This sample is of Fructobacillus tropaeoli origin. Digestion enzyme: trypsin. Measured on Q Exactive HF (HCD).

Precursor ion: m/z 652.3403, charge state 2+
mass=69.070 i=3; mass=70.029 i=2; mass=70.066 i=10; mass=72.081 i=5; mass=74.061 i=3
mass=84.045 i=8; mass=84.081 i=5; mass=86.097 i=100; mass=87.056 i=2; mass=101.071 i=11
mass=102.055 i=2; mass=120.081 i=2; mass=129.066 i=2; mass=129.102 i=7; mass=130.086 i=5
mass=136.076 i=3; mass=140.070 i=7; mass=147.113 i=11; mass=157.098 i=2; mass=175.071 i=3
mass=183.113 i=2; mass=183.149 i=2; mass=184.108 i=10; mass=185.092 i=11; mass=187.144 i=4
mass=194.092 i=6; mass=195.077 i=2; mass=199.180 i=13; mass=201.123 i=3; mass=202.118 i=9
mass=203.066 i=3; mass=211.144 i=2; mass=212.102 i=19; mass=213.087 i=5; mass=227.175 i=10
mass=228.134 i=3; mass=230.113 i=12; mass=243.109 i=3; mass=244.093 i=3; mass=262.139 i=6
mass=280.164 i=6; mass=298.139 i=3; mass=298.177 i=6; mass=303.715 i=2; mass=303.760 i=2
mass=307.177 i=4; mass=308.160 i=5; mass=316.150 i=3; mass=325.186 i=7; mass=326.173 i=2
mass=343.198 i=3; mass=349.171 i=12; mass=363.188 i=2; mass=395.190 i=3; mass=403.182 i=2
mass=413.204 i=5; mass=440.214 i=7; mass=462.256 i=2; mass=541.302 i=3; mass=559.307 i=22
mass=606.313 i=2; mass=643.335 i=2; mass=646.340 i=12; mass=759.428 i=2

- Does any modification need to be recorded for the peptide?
  None.

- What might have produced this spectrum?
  {"LLINEDGSVTDK": "99%"}

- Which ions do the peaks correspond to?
  72.081 = imm. V, 74.061 = imm. T, 84.045 = imm. E-H2O, 84.081 = imm. K-NH3, 86.097 = imm. L/I, 87.056 = imm. N, 102.055 = imm. E, 129.102 = y1-H2O+, 130.086 = y1-NH3+, 147.113 = y1+, 199.180 = a2+, 227.175 = b2+, 262.139 = y2+, 298.139 = internal VTD-H2O, 316.150 = internal VTD, 363.188 = y3+, 403.182 = internal SVTD, 462.256 = y4+, 606.313 = y6+, 643.335 = precursor-H2O++
Probably mixed in: QTINSLSPLSDK [z=2] - 230.113 = b2+, 343.198 = b3+, 349.171 = y3+, 559.307 = y5+, 646.340 = y6+, 759.428 = y7+